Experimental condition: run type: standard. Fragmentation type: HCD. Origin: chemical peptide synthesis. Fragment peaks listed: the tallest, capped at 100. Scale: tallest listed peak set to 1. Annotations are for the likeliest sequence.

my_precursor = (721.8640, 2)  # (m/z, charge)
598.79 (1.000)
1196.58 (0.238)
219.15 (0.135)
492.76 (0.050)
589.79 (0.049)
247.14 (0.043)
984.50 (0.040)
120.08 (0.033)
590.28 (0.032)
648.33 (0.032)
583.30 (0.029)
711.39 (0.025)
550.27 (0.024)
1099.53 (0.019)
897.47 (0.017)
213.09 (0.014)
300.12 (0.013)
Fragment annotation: {"imm. F": 120.08, "internal PD": 213.09, "a2": 219.15, "b2": 247.14, "internal PDS": 300.12, "y7^2": 492.76, "y8^2": 550.27, "y4": 583.30, "y9-18^2": 589.79, "y9-17^2": 590.28, "y9^2": 598.79, "y10^2": 648.33, "y5": 711.39, "y6": 897.47, "y7": 984.50, "y8": 1099.53, "y9": 1196.58}
Peptide: FVPDSWKNFFR
Est. probability: 99%
Mods: none | Elemental formula: C71H95N17O16 | Error: -0.6 ppm | Precursor neutral mass: 1441.713 Da | Residues whose order the peaks leave open: N8-R11